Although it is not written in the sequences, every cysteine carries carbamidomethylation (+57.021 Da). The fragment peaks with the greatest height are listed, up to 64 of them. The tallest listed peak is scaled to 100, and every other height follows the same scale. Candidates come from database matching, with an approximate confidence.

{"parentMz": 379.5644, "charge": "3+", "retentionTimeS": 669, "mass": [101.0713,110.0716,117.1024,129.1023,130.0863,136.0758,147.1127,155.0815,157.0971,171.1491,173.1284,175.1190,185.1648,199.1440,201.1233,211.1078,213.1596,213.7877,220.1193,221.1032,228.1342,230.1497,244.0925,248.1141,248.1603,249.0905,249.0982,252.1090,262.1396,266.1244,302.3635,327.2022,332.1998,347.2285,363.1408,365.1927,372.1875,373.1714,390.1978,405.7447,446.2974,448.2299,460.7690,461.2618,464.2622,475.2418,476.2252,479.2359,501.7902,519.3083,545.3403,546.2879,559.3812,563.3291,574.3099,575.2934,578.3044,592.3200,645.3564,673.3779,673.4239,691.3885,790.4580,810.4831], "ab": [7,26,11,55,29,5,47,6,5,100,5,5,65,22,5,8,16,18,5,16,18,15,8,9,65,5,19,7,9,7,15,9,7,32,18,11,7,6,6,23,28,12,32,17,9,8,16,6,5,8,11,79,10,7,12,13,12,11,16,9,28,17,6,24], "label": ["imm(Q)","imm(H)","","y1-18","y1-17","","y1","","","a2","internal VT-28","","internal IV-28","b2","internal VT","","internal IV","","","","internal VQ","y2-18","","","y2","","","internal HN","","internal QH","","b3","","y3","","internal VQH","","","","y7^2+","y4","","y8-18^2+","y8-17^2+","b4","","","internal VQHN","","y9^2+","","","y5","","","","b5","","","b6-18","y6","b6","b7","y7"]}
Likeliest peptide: VVQHNIVVTK
Confidence: secure, 99%
Mods: none
Chemical formula: C51H89N15O14
Calculated mass: 1135.6713 Da
Share of listed intensity explained: 67%
Backbone bonds with an ion: 9 of 9
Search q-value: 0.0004
Residues the ladder does not order: none

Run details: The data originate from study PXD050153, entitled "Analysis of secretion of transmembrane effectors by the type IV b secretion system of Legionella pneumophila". The analysed material came from Legionella pneumophila. enzyme=trypsin. Instrument: Q Exactive; fragmentation: HCD.